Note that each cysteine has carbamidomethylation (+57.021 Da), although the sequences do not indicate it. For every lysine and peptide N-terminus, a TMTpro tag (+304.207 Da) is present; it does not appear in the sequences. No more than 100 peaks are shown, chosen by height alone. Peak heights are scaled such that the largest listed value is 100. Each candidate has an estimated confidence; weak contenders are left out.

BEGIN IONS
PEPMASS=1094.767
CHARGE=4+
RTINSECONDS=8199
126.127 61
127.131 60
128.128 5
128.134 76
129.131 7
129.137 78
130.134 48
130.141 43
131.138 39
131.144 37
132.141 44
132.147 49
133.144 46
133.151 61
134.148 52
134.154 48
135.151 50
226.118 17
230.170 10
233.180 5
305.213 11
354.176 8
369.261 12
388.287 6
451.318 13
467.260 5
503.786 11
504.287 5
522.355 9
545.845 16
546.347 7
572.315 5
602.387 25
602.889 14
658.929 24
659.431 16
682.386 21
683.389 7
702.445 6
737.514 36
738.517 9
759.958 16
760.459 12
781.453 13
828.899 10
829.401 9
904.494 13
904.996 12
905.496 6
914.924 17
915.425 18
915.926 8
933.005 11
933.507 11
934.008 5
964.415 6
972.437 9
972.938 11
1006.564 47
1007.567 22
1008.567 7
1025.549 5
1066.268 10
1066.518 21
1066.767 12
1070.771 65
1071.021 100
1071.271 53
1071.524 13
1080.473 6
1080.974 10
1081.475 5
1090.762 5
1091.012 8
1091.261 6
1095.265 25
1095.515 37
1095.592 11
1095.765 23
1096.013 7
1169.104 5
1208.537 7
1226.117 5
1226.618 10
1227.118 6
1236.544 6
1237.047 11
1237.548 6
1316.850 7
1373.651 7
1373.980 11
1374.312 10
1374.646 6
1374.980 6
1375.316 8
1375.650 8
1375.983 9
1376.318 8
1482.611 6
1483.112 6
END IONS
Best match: KPQQLISDCEGPSASENGDAS[+79.9663]EEDHPQVCAK (prob. 99%)
Molecular formula: C160[13C]21H291N44[15N]6O68PS2
Monoisotopic mass: 4375.0555 Da
Bond coverage: 14 of 30
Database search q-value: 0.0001
Protein match: Sal-like protein 2 (SALL2, Q9Y467)
Species: Homo sapiens
Measured neutral mass: 4375.039 Da
Fragment annotation:
y1 451.318
y2 522.355
y3 682.386
y4 781.453
y6 1006.564
y6 2+ 503.786
y7 2+ 572.315
b1 737.514
b1 2+ 369.261
b4 2+ 545.845
b5 2+ 602.387
b6 1316.850
b6 2+ 658.929
b7 2+ 702.445
b8 2+ 759.958
b10 2+ 904.494
b11 2+ 933.005
y12-H3PO4 2+ 828.899
y14-H3PO4 2+ 914.924
int PQ 226.118
int PQQ 354.176
int PQQL 467.260
cleaved tag 305.213
reporter 126.127
reporter 127.131
reporter 128.128
reporter 128.134
reporter 129.131
reporter 129.137
reporter 130.134
reporter 130.141
reporter 131.138
reporter 131.144
reporter 132.141
reporter 132.147
reporter 133.144
reporter 133.151
reporter 134.148
reporter 134.154
reporter 135.151
y6 2+ 13C 504.287
b4 2+ 13C 546.347
b5 2+ 13C 602.889
b6 2+ 13C 659.431
y3 13C 683.389
b1 13C 738.517
b8 2+ 13C 760.459
y12-H3PO4 2+ 13C 829.401
b10 2+ 13C 904.996
b10 2+ 13C2 905.496
y14-H3PO4 2+ 13C 915.425
y14-H3PO4 2+ 13C2 915.926
b11 2+ 13C 933.507
b11 2+ 13C2 934.008
y6 13C 1007.567
y6 13C2 1008.567

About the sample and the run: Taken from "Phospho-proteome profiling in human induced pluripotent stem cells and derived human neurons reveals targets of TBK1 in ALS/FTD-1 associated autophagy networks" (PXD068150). Sample species: Homo sapiens. Experimental condition: method: TMTpro 18-plex, Orbitrap HCD MS2. Digestion was done with trypsin. Ion dissociation was performed by HCD.